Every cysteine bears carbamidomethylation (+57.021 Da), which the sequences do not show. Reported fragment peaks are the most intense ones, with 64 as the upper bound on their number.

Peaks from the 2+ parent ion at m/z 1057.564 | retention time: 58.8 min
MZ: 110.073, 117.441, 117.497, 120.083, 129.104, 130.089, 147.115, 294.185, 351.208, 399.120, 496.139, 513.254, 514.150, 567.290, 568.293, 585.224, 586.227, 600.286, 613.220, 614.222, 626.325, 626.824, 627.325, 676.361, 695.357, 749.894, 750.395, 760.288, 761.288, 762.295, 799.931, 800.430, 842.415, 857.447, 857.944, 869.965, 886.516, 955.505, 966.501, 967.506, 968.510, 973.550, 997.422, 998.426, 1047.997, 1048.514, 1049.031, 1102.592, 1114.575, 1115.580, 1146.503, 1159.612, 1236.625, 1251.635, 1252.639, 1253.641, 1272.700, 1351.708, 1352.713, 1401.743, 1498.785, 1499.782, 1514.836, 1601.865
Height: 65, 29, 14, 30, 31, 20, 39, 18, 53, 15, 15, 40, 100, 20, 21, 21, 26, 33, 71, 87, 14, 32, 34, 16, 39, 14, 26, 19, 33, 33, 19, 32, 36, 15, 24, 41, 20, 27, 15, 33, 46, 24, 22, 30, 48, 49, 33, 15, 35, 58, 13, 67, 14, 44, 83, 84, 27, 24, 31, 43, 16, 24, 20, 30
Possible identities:
1. DFIHSIEIGESPLTAESIR: 90%
PTMs: none
Matched intensity: 26%
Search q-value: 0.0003
Neutral mass: 2113.113 Da
Order not shown by the fragments: D1-I3, P12-R19
Matched peaks: {"110.07": "immonium H", "120.08": "immonium F", "513.25": "b4", "600.29": "b5", "695.36": "b6-H2O", "842.42": "b7", "869.97": "y16++", "886.52": "y8", "955.51": "b8", "973.55": "y9", "1102.59": "y10", "1159.61": "y11", "1272.70": "y12", "1401.74": "y13", "1514.84": "y14", "1601.87": "y15"}

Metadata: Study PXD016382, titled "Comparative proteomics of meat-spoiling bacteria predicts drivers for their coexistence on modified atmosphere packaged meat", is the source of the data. Sample details: material: bacterial cells; medium: meat simulation medium; time: exponential growth phase. Enzyme: trypsin. The spectra come from Q Exactive HF-X, and fragmentation was by HCD.